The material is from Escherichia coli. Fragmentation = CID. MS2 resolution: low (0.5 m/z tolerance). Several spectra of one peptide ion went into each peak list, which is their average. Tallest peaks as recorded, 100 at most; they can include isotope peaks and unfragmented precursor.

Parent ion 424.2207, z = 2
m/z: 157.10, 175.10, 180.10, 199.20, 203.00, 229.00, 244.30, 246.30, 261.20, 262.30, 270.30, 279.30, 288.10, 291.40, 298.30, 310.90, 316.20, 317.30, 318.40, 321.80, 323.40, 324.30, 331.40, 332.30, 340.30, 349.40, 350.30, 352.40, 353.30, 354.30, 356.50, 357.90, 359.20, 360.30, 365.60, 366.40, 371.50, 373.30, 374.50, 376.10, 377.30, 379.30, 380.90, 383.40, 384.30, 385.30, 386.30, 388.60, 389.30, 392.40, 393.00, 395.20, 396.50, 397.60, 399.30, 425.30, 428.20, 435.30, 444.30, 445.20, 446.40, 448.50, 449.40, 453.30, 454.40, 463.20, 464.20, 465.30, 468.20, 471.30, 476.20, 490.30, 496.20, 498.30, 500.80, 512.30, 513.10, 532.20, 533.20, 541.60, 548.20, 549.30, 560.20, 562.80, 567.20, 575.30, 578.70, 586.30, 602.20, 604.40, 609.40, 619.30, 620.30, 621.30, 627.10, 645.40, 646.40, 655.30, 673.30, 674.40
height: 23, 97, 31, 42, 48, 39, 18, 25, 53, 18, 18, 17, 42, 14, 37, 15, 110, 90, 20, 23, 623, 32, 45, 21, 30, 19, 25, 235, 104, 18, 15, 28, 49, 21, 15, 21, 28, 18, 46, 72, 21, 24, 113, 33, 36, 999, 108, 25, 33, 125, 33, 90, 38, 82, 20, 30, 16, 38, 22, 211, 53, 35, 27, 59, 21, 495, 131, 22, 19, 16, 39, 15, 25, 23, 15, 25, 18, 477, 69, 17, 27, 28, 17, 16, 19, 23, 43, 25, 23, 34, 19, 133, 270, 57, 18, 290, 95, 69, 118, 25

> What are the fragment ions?
385.30 y(3), 532.20 y(4), 645.40 y(5), 323.40 y(5)(2+), 380.90 y(6)(2+), 203.00 b(2), 316.20 b(3), 463.20 b(4), 673.30 b(6), 157.10 y(1)-H2O, 445.20 b(4)-H2O, 655.30 b(6)-H2O, 175.10 y(1) or a(2), 386.30 y(3) isotope, 446.40 b(4)-H2O isotope, 464.20 b(4) isotope, 533.20 y(4) isotope, 646.40 y(5) isotope, 674.40 b(6) isotope

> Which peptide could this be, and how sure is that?
1. SDLM[+15.9949]PIR | 99%

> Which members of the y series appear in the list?
y3, y4, y5 and y6.